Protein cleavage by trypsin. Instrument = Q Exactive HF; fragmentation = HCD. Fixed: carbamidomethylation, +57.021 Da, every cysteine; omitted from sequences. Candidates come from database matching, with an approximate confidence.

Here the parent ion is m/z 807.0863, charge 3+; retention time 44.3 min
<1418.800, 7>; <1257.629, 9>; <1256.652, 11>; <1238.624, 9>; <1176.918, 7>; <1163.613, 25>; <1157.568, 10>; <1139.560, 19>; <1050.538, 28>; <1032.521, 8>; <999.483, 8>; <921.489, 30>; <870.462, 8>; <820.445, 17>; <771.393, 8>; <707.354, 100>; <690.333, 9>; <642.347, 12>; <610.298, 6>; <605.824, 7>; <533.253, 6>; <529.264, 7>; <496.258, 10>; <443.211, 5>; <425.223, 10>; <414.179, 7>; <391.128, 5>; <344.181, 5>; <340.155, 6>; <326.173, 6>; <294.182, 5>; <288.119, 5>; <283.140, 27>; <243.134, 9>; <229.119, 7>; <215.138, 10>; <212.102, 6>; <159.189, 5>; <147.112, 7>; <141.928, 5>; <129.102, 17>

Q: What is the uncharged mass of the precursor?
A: It is 2418.237 Da, since (m/z − 1.00728) × 3 gives that value.

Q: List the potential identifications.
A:
- AKDDVIEVEGTVLETLPNAMFK (99%)

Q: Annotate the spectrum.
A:
| m/z | ion |
|---|---|
| 707.354 | y6 |
| 921.489 | y8 |
| 1050.538 | y9 |
| 283.140 | int. PNA |
| 1163.613 | y10 |
| 1139.560 | b11-H2O |
| 820.445 | y7 |
| 129.102 | y1-H2O |
| 642.347 | b6 |
| 1256.652 | b12 |
| 496.258 | y4 |
| 215.138 | int. TL |
| 1157.568 | b11 |
| 425.223 | y3 |
| 690.333 | y6-NH3 |
| 243.134 | int. IE |
| 1238.624 | b12-H2O |
| 870.462 | b8 |
| 999.483 | b9 |
| 1032.521 | y9-H2O |
| 771.393 | b7 |
| 414.179 | int. PNAM |
| 229.119 | int. EV |
| 529.264 | b5 |
| 147.112 | y1 |
| 212.102 | int. PN |
| 326.173 | int. LET-H2O |
| 610.298 | y5 |
| 294.182 | y2 |
| 344.181 | int. LET |
| 288.119 | int. EGT |

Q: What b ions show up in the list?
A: b5, b6, b7, b8, b9, b11 and b12.

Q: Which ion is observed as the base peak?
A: The ion y6 gives the peak at m/z 707.354; it corresponds to the last 6 residues (PNAMFK), charge 1+.

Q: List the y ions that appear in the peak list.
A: y1, y2, y3, y4, y5, y6, y7, y8, y9 and y10.